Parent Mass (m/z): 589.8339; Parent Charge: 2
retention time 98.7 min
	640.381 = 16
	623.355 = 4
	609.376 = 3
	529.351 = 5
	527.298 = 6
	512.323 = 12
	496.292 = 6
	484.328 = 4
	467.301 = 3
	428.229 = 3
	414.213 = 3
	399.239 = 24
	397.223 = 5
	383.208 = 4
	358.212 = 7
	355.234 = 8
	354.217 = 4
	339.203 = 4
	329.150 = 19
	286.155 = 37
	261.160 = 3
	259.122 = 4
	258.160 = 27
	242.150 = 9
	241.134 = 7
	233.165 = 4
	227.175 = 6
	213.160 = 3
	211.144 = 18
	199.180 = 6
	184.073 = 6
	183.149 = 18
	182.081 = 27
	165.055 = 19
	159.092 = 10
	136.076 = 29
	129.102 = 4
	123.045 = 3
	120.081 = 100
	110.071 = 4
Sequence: WVILQPLFY
Probability: 99%
PTMs: none; Monoisotopic mass: 1177.6536 Da; Mass error: -0.3 ppm; Backbone bonds with an ion: 6 of 8; Protein match: Sphingolipid delta(4)-desaturase DES1 (DEGS1, O15121); Taxon: Homo sapiens; Observed mass: 1177.653 Da
Peaks accounted for: y1 at 182.081; y2 at 329.150; b2 at 286.155; b3 at 399.239; b4 at 512.323; b5 at 640.381; b5-NH3 at 623.355; a2 at 258.160; a4 at 484.328; int. PL-CO at 183.149; int. IL-CO at 199.180; int. PL at 211.144; int. VI at 213.160; int. IL at 227.175; int. LF-CO at 233.165; int. LQ at 242.150; int. LF at 261.160; int. LQP at 339.203; int. ILQ at 355.234; int. PLF at 358.212; imm. F at 120.081; imm. Y at 136.076; imm. W at 159.092

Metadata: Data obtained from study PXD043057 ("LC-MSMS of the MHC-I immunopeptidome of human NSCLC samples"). The sample was sourced from Homo sapiens. Experimental condition: material: lung tumor tissue; clinical group: non-small cell lung carcinoma; extract: MHC class I immunoprecipitation (W6/32), eluted peptides. Data were acquired on peptides that had not been treated with a protease. Note that the instrument was orbitrap.